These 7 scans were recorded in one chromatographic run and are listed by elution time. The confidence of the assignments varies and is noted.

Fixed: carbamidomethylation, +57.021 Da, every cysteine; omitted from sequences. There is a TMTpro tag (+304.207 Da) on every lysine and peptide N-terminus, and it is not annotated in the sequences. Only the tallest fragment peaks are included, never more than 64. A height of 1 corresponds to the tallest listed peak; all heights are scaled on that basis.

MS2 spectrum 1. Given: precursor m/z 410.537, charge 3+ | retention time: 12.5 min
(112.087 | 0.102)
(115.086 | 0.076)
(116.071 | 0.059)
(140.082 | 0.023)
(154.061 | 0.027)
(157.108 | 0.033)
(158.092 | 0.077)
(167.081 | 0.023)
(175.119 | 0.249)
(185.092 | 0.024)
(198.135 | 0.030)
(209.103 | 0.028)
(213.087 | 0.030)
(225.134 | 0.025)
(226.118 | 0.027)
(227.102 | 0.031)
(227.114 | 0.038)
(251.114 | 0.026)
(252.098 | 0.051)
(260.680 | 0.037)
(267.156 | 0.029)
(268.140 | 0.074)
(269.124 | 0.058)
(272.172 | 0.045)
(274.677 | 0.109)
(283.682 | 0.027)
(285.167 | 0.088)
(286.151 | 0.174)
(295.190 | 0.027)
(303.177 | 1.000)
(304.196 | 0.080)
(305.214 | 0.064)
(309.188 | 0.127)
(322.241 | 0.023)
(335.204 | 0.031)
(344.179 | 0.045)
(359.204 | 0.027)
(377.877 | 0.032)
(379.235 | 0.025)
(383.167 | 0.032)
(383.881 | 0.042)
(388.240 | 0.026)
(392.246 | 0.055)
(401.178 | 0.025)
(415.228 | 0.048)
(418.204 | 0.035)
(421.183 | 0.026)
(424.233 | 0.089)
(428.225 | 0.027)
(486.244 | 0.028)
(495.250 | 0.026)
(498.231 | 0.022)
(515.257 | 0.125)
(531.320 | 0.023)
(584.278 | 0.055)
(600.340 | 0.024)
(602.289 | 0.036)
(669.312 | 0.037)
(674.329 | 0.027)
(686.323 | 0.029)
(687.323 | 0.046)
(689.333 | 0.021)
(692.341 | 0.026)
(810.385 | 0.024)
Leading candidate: SRS(ph)PDQR
How sure: high, 99%
Modified residues: phosphorylation on S3
Protein: Tight junction protein 1 (TJP1, Q07157)
Protein positions: 313-319
Organism: Homo sapiens
Peak annotations:
175.119 y1
303.177 y2
418.204 y3
515.257 y4
392.246 b1
274.677 b2++
157.108 y1-H2O
158.092 y1-NH3
285.167 y2-H2O
286.151 y2-NH3
401.178 y3-NH3
498.231 y4-NH3
584.278 y5-H3PO4
531.320 b2-NH3
309.188 b3-H3PO4++
415.228 b5-H3PO4++
377.877 parent-H3PO4+++
185.092 PD-CO internal
213.087 PD internal
112.087 immonium R-NH3
305.214 whole tag

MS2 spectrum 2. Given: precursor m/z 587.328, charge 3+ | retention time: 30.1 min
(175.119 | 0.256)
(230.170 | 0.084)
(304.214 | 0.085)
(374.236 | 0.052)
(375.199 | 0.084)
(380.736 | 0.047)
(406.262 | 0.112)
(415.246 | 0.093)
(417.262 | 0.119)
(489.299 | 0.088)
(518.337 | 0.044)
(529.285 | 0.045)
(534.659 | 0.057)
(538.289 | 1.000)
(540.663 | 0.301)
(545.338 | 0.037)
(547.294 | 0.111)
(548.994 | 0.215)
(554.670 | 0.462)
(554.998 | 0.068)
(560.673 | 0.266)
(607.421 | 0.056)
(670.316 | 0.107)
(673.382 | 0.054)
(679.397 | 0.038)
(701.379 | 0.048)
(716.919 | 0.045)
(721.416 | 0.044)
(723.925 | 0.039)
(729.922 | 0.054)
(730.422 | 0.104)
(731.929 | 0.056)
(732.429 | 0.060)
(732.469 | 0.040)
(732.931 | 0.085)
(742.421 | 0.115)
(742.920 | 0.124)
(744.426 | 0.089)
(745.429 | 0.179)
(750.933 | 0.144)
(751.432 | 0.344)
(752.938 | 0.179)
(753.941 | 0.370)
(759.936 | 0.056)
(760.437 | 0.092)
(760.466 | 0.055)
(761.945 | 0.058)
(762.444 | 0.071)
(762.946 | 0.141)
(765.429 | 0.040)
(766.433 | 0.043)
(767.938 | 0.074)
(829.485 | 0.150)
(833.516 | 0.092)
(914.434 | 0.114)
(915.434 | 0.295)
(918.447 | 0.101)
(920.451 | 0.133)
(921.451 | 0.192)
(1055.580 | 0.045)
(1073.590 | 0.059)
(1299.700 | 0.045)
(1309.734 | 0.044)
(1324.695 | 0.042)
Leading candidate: GRIES(ph)PEKR
How sure: high, 99%
Modified residues: phosphorylation on S5
Protein: SLIT-ROBO Rho GTPase-activating protein 3 (SRGAP3, O43295)
Protein positions: 904-912
Organism: Homo sapiens
Peak annotations:
175.119 y1
607.421 y2
304.214 y2++
833.516 y4
417.262 y4++
518.337 b2
760.466 b4
380.736 b4++
829.485 b5-H3PO4
415.246 b5-H3PO4++
1055.580 b7-H3PO4
732.469 a4
554.670 parent-H3PO4+++

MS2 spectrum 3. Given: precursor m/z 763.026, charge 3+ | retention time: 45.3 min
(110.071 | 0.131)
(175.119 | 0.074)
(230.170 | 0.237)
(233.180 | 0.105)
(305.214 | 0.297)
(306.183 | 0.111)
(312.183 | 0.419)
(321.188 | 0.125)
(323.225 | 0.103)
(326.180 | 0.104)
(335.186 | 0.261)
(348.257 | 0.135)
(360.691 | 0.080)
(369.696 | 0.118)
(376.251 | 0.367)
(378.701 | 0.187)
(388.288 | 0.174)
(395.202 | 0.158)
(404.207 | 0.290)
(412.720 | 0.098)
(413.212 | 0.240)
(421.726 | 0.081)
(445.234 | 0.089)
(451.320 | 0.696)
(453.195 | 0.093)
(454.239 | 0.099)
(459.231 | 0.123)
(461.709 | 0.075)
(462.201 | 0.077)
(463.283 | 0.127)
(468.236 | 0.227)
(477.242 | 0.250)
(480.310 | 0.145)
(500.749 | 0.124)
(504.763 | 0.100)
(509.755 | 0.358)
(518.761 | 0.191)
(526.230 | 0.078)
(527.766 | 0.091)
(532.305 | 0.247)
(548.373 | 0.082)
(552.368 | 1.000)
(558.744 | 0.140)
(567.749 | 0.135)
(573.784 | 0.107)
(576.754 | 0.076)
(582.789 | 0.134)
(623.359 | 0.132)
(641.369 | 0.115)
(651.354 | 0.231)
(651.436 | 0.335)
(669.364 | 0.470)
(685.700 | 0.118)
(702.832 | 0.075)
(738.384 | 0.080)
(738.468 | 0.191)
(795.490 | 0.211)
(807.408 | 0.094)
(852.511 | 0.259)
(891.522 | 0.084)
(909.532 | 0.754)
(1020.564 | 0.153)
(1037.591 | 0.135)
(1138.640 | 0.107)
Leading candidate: ASS(ph)HSS(ph)QTQGGGSVTK
How sure: medium, 80%
Alternative assignments: ASS(ph)HS(ph)SQTQGGGSVTK (very low, 10%); ASSHS(ph)S(ph)QTQGGGSVTK (very low, 5%)
Same sequence; the site is what is uncertain.
Protein: Prelamin-A/C (LMNA, P02545)
Protein positions: 402-417
Organism: Homo sapiens
Peak annotations (top candidate):
451.320 y1
552.368 y2
651.436 y3
738.468 y4
795.490 y5
852.511 y6
909.532 y7
1037.591 y8
1138.640 y9
376.251 b1
463.283 b2
891.522 y7-H2O
1020.564 y8-NH3
532.305 b3-H3PO4
669.364 b4-H3PO4
335.186 b4-H3PO4++
378.701 b5-H3PO4++
462.201 b6-H3PO4++
526.230 b7-H3PO4++
576.754 b8-H3PO4++
348.257 a1
110.071 immonium H
305.214 whole tag

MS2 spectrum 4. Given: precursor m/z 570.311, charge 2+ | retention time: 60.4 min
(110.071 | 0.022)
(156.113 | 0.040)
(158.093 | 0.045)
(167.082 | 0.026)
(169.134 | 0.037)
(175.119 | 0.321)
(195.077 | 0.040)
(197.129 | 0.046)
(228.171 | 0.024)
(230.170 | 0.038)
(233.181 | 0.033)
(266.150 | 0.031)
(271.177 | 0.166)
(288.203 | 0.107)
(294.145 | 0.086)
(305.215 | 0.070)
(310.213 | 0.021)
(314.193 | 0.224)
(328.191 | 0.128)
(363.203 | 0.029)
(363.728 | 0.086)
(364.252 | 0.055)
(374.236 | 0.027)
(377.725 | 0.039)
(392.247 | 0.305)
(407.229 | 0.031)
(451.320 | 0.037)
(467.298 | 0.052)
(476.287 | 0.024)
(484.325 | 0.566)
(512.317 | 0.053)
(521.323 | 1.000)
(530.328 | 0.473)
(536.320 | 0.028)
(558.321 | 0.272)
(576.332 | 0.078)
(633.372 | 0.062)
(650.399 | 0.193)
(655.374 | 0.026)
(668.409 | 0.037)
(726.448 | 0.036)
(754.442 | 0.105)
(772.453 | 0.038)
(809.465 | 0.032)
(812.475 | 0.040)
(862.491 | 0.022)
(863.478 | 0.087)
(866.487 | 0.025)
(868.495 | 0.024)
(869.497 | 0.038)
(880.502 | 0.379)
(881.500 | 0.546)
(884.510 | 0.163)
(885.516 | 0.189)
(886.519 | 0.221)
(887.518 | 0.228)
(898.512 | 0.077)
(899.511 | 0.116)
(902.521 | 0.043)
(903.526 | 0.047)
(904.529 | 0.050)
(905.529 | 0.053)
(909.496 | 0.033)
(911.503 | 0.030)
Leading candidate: SPS(ph)PVLR
How sure: fairly high, 95%
Modified residues: phosphorylation on S3
Protein: Eukaryotic translation initiation factor 4 gamma 3 (EIF4G3, O43432)
Protein positions: 230-236
Organism: Homo sapiens
Peak annotations:
175.119 y1
288.203 y2
484.325 y4
392.247 b1
158.093 y1-NH3
271.177 y2-NH3
467.298 y4-NH3
650.399 y6-H3PO4
558.321 b3-H3PO4
655.374 b4-H3PO4
754.442 b5-H3PO4
364.252 a1
521.323 parent-H3PO4++
169.134 PV-CO internal
197.129 PV internal
310.213 PVL internal
305.215 whole tag

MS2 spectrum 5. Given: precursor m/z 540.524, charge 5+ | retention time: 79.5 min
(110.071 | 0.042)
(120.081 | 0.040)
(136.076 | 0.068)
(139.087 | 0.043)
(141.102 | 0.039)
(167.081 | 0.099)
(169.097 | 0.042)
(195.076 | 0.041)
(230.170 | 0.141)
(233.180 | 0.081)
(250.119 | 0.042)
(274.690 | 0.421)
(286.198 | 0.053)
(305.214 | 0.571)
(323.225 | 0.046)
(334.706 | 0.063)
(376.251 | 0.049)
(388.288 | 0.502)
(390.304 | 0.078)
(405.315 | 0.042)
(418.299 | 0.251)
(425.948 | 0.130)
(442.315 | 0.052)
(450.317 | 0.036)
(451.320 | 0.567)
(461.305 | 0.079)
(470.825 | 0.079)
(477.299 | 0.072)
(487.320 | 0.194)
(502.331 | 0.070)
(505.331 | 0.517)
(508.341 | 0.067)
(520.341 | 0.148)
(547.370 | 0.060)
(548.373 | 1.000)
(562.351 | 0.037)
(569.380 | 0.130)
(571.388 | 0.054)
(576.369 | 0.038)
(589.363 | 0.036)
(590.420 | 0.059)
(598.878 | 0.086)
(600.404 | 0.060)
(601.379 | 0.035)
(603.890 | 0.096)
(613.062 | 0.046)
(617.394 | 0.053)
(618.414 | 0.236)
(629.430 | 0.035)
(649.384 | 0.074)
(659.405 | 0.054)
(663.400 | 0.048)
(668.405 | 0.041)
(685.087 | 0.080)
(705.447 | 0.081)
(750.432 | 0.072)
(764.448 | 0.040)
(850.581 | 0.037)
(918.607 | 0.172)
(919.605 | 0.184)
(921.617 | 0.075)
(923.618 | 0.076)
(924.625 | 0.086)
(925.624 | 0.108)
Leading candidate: ISLSKS(ph)PTKTDPK
How sure: fairly high, 95%
Modified residues: phosphorylation on S6
Protein: DBIRD complex subunit ZNF326 (ZNF326, Q5BKZ1)
Protein positions: 265-277
Organism: Homo sapiens
Peak annotations:
451.320 y1
548.373 y2
274.690 y2++
663.400 y3
764.448 y4
598.878 y5++
418.299 b1
505.331 b2
618.414 b3
705.447 b4
569.380 b5++
487.320 b2-H2O
600.404 b3-H2O
603.890 b6-H3PO4++
390.304 a1
590.420 a3
502.331 SK-H2O internal
520.341 SK internal
649.384 KTD internal
750.432 TKTD internal
305.214 whole tag

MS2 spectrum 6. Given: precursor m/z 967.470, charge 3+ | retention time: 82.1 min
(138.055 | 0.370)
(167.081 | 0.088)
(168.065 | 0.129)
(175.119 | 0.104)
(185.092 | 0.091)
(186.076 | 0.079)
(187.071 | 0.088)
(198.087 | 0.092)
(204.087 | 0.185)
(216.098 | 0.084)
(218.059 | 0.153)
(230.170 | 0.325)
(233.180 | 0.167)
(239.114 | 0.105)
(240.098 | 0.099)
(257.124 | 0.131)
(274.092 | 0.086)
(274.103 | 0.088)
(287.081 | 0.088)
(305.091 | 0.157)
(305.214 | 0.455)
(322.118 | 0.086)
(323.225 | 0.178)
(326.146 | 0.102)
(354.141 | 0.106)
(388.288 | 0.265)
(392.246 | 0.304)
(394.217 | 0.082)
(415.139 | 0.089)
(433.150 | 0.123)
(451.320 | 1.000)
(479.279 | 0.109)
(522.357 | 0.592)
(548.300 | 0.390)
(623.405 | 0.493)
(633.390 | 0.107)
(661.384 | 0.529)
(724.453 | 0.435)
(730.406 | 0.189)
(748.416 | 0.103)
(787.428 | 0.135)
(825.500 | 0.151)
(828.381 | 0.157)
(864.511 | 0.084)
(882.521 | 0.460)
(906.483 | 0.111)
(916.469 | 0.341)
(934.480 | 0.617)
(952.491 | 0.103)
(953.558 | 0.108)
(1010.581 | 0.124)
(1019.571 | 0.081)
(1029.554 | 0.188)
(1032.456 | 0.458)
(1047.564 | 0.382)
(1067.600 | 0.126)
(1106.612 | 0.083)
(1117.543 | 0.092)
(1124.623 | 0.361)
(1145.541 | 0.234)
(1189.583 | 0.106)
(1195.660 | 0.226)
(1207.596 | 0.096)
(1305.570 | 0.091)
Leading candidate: SSS(ph)ISGEICGSQQAGGGAGTTTAK
How sure: fairly high, 90%
Alternative assignments: SS(ph)SISGEICGSQQAGGGAGTTTAK (very low, 5%)
Same sequence; the site is what is uncertain.
Modified residues: phosphorylation on S3
Protein: Regulating synaptic membrane exocytosis protein 3 (RIMS3, Q9UJD0)
Protein positions: 20-43
Organism: Homo sapiens
Peak annotations (top candidate):
451.320 y1
522.357 y2
623.405 y3
724.453 y4
825.500 y5
882.521 y6
953.558 y7
1010.581 y8
1067.600 y9
1124.623 y10
1195.660 y11
392.246 b1
479.279 b2
1032.456 b7
1145.541 b8
1305.570 b9
864.511 y6-H2O
1106.612 y10-H2O
548.300 b3-H3PO4
661.384 b4-H3PO4
748.416 b5-H3PO4
828.381 b5-H2O
934.480 b7-H3PO4
1047.564 b8-H3PO4
1207.596 b9-H3PO4
1117.543 a8
187.071 GE internal
198.087 SQ-H2O internal
216.098 SQ internal
218.059 CG internal
257.124 QQ internal
274.103 SGE internal
287.081 CGS-H2O internal
305.091 CGS internal
433.150 CGSQ internal
305.214 whole tag

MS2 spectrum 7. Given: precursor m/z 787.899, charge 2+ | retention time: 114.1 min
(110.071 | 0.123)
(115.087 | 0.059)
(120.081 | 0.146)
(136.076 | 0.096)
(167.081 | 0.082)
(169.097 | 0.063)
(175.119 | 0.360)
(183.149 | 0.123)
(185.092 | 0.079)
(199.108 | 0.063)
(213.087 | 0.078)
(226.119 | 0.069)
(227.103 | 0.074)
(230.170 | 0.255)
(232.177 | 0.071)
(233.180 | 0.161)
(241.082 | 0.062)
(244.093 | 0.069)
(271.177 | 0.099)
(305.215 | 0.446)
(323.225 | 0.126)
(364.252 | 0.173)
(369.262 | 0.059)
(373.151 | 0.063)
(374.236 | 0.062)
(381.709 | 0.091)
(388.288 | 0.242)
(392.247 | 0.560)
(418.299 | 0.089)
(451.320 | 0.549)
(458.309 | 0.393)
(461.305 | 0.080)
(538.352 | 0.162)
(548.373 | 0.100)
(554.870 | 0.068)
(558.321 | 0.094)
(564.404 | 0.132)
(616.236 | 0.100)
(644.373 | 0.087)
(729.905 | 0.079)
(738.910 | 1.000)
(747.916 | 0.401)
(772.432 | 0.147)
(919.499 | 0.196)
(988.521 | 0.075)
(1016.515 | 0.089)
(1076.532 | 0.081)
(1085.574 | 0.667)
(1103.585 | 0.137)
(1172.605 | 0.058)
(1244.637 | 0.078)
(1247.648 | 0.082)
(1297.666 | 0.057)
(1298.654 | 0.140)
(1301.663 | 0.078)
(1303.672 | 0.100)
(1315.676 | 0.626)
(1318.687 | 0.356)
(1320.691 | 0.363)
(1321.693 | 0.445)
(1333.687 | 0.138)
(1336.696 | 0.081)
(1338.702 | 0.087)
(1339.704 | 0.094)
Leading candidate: SPS(ph)FGAGEGLLR
How sure: fairly high, 95%
Modified residues: phosphorylation on S3
Protein: Rho guanine nucleotide exchange factor 17 (ARHGEF17, Q96PE2)
Protein positions: 418-429
Organism: Homo sapiens
Peak annotations:
175.119 y1
458.309 y4
644.373 y6
772.432 y8
919.499 y9
392.247 b1
271.177 y2-NH3
988.521 y10-H3PO4
1085.574 y11-H3PO4
558.321 b3-H3PO4
1076.532 b9-H3PO4
364.252 a1
461.305 a2
738.910 parent-H3PO4++
244.093 GEG internal
120.081 immonium F
305.215 whole tag

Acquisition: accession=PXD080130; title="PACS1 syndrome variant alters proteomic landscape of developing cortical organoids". The sample originates from Homo sapiens. Experimental condition: material: cortical organoids. Protease used: trypsin. How were the spectra acquired? On Orbitrap Fusion Lumos, using HCD.